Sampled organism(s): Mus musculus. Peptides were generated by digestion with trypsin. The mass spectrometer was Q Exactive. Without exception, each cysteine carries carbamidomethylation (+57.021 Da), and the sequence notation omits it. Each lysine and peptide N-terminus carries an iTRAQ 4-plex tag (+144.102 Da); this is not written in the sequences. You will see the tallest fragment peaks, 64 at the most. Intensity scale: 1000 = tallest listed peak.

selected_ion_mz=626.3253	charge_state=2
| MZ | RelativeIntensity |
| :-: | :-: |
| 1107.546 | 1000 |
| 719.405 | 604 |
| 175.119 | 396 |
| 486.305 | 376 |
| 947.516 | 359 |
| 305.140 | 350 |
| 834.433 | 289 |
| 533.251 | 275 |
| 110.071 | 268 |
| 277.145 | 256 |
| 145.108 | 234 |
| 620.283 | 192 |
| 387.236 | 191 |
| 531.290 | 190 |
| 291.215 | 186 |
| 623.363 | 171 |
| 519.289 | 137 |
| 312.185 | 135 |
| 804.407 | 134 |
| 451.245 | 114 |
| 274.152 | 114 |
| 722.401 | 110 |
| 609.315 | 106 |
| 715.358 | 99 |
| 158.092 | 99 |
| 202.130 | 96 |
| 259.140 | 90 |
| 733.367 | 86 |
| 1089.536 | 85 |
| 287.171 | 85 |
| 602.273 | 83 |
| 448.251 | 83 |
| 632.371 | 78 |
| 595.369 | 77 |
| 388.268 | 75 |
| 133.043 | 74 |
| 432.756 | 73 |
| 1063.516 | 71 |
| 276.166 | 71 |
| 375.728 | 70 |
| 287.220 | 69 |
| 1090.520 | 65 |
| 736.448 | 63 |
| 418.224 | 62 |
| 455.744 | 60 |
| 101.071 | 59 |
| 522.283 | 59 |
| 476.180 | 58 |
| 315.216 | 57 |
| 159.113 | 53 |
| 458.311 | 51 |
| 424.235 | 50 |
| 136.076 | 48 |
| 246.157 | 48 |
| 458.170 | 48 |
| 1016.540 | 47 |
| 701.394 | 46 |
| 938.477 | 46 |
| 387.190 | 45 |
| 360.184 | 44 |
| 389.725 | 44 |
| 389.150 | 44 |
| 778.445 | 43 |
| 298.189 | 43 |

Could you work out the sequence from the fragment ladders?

In neutral form, the 2+ precursor at m/z 626.3253 has a mass of 1250.636 Da.

From the C-terminus, the y series, with water plus one proton (19.018) as its origin:
y1 175.119: +156.101 = R
y2 276.166: +101.047 = T
y4 448.251: +172.085 = a gap consistent with A + T
y5 519.289: +71.038 = A
y6 632.371: +113.082 = L/I
y7 719.405: +87.034 = S
y8 834.433: +115.028 = D
y9 947.516: +113.083 = L/I
From: last y ion; to: whole peptide (MH+); difference: 304.13 = C(+57.02) with the terminal +144.10

b fragments, read from the N-terminus, starting with one proton (1.007):
b1 305.140: +304.133 = C(+57.02) with the terminal +144.10
b2 418.224: +113.084 = L/I
b3 533.251: +115.027 = D
b4 620.283: +87.032 = S
b5 733.367: +113.084 = L/I
b6 804.407: +71.040 = A

From these steps alone: CLDSLA<gap 172.085>TR. L stands for leucine or isoleucine, which have the same mass.

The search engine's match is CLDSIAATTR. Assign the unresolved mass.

172.085: AT, 172.085 by calculation
The whole peptide comes to 1250.641 Da, against 1250.636 measured.

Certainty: 0.99
Fragment ions: 175.119 y1 | 276.166 y2 | 448.251 y4 | 519.289 y5 | 632.371 y6 | 719.405 y7 | 834.433 y8 | 947.516 y9 | 305.140 b1 | 418.224 b2 | 533.251 b3 | 620.283 b4 | 733.367 b5 | 804.407 b6 | 158.092 y1-NH3 | 259.140 y2-NH3 | 360.184 y3-NH3 | 701.394 y7-H2O | 602.273 b4-H2O | 715.358 b5-H2O | 277.145 a1 | 387.190 internal DSIA | 133.043 Imm-C(cam) | 145.108 intact tag